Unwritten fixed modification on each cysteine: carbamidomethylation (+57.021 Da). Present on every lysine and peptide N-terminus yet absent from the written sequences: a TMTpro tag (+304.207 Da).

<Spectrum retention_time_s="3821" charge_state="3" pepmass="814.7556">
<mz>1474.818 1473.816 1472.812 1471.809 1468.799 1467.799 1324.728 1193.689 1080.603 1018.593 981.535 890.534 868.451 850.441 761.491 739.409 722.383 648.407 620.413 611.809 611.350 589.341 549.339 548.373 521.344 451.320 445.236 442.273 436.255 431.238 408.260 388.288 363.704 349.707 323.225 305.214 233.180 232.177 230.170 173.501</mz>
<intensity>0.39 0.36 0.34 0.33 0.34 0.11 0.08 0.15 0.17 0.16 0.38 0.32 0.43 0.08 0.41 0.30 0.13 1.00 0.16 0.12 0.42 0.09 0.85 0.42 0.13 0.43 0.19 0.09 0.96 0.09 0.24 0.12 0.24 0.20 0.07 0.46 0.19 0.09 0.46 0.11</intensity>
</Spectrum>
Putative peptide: HFHYWFVESQNDPK - 90%
Theoretical neutral mass: 2441.2414 Da | Matched intensity: 18% | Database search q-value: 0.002 | Measured neutral mass: 2441.245 Da | Residues whose order the peaks leave open: W5-F6, V7-D12
Peak annotations: 451.320 -> y1, 548.373 -> y2, 442.273 -> b1, 589.341 -> b2, 363.704 -> b3^2, 445.236 -> b4^2, 611.809 -> b6^2, 305.214 -> cleaved tag

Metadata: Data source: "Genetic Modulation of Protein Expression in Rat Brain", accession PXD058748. The analysed material came from Rattus norvegicus. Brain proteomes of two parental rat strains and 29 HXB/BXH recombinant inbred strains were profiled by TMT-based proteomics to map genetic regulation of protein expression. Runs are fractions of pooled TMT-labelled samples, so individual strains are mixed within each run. Sample details: material: whole brain. Peptides were generated by digestion with trypsin. Acquisition details: instrument Orbitrap Fusion, fragmentation HCD.